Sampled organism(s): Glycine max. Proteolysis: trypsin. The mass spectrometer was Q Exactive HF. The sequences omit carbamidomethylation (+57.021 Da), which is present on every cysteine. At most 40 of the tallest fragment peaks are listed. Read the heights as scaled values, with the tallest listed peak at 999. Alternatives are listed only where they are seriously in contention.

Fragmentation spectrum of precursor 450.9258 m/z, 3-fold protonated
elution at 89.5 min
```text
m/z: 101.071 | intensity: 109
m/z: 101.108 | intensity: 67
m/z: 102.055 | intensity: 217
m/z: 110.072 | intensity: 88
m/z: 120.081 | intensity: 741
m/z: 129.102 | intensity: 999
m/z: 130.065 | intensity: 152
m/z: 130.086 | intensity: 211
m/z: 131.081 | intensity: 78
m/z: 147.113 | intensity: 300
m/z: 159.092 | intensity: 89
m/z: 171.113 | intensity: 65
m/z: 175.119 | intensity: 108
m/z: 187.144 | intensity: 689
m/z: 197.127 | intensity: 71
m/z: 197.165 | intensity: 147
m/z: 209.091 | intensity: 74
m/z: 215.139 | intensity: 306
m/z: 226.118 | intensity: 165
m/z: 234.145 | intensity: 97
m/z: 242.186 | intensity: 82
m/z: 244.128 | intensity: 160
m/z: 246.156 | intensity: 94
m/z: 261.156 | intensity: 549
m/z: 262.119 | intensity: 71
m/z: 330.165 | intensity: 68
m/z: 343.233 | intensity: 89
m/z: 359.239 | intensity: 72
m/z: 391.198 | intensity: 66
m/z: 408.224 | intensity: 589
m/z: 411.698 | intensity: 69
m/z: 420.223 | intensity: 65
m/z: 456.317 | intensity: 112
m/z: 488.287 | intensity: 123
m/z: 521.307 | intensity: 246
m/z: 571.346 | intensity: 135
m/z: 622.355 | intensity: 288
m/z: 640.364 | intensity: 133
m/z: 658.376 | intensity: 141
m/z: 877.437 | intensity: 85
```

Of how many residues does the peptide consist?
A total of 12 residues.

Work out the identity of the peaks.
| m/z | ion |
|---|---|
| 147.113 | y1 |
| 261.156 | y2 |
| 131.081 | y2^2 |
| 408.224 | y3 |
| 521.307 | y4 |
| 622.355 | y5 |
| 242.186 | b2 |
| 343.233 | b3 |
| 456.317 | b4 |
| 571.346 | b5 |
| 658.376 | b6 |
| 129.102 | y1-H2O |
| 130.086 | y1-NH3 |
| 244.128 | y2-NH3 |
| 391.198 | y3-NH3 |
| 877.437 | y8-H2O |
| 640.364 | b6-H2O |
| 101.108 | a1 |
| 187.144 | internal IT-CO |
| 197.127 | internal IT-H2O |
| 215.139 | internal IT |
| 262.119 | internal FN |
| 330.165 | internal TID |
| 120.081 | immonium F |

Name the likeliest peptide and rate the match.
KITIDSATLFNK (0.99)